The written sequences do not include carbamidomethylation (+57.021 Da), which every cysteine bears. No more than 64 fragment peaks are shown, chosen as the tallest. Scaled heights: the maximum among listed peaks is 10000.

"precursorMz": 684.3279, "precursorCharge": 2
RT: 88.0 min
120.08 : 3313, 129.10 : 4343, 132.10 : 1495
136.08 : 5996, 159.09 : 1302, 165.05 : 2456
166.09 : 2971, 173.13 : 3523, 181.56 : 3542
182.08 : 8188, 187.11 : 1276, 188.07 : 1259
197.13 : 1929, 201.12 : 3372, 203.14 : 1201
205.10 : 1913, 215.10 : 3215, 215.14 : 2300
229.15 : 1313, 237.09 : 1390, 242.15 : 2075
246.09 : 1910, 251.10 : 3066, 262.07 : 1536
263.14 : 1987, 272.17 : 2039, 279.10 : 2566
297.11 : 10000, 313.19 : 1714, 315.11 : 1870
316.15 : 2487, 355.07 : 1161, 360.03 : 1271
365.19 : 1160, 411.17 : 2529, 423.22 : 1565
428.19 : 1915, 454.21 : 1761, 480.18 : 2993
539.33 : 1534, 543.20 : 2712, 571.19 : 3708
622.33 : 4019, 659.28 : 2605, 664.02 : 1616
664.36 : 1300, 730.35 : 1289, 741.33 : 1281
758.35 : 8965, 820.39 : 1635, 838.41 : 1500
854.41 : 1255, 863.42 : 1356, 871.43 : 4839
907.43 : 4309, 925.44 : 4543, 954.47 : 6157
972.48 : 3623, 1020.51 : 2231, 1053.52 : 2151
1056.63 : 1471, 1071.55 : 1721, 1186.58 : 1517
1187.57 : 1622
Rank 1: KNWDDVLTVDY [99%]
Modifications: none; Precursor error: +0.5 ppm; Intensity explained: 37%; Cleavages seen: 6 of 10; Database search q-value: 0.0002; From protein: Protein flightless-1 homolog (FLII, Q13045); Protein's organism: Homo sapiens
Fragment ions:
y1 182.08
y2 297.11
b5 659.28
b6 758.35
b7 871.43
b8 972.48
b9 1071.55
b10 1186.58
y2-H2O 279.10
b7-NH3 854.41
b8-H2O 954.47
a6 730.35
int. TVD 316.15
immonium Y 136.08
immonium W 159.09

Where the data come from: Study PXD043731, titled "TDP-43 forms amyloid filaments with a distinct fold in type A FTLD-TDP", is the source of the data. The sample was taken from Homo sapiens. The peptides result from digestion with chymotrypsin. Mass spectrometer Orbitrap Eclipse, fragmentation HCD.